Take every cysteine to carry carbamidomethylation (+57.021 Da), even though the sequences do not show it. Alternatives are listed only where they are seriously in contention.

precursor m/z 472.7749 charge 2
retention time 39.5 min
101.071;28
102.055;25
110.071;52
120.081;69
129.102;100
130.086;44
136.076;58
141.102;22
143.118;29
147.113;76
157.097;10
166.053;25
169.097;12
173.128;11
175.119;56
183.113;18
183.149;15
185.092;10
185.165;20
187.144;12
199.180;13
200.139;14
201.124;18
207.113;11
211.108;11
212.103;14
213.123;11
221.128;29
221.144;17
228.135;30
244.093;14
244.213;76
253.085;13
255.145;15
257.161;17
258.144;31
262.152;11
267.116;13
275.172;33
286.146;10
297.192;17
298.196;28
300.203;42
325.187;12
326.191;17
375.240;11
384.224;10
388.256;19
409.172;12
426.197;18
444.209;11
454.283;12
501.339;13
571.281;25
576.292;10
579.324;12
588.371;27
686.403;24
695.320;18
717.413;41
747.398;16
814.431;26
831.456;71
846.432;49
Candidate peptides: {"INESLIQK": 0.99}
PTMs: none | Share of listed intensity explained: 39% | Cleavages seen: 7 of 7 | Organism: Entamoeba histolytica | Measured neutral mass: 943.535 Da
Annotated peaks:
101.071 immonium Q
102.055 immonium E
129.102 y1-H2O
130.086 y1-NH3
147.113 y1
200.139 a2
211.108 b2-NH3
228.135 b2
257.161 y2-H2O
258.144 y2-NH3
275.172 y2
388.256 y3
426.197 b4-H2O
444.209 b4
501.339 y4
588.371 y5
717.413 y6
814.431 y7-NH3
831.456 y7

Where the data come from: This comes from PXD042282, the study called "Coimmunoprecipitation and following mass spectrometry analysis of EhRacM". Organism of origin: Entamoeba histolytica HM-1:IMSS. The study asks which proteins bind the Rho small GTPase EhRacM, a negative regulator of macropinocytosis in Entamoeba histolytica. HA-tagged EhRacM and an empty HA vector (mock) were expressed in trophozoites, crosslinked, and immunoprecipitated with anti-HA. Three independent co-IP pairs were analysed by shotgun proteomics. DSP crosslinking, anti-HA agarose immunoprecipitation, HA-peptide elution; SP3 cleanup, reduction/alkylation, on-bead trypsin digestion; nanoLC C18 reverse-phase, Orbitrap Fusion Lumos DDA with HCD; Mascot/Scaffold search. Recorded for this sample: strain: HM-1:IMSS; material: trophozoites; genotype: empty vector (pEhEx-HA mock); treatment: DSP crosslinking; medium: BIS medium; extract: anti-HA co-immunoprecipitation eluate. Cleaved with trypsin. Mass spectrometer used: Orbitrap Fusion Lumos.